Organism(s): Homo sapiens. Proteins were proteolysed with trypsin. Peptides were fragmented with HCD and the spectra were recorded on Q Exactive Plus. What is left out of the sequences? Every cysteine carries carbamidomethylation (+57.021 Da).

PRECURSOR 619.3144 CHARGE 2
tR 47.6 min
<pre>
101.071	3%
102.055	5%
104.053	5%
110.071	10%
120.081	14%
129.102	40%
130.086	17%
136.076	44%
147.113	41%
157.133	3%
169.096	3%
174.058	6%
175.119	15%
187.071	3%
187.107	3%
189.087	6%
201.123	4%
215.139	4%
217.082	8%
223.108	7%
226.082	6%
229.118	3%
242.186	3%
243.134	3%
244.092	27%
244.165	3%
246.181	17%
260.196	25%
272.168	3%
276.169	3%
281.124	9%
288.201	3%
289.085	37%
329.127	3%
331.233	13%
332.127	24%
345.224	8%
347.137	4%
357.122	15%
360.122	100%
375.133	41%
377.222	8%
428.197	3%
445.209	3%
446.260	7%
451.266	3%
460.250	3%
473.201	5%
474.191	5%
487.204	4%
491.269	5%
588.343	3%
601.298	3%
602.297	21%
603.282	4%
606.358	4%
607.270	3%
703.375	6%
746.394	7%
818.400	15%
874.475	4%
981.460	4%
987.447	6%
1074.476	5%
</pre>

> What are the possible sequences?
1. SEFKDIEEIK (prob. 0.90)

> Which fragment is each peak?
y1 = 147.113 | y1-H2O = 129.102 | y2 = 260.196 | y1-NH3 = 130.086 | immonium F = 120.081 | b2 = 217.082 | y6 = 746.394 | a2 = 189.087 | immonium E = 102.055 | y2-H2O = 242.186 | b5 = 607.270

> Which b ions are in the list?
b2 and b5.

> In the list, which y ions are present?
y1, y2 and y6.

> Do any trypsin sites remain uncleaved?
n = 1; after K4.

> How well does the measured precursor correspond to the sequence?
The error is -7.7 ppm relative to the theoretical m/z of 619.3192.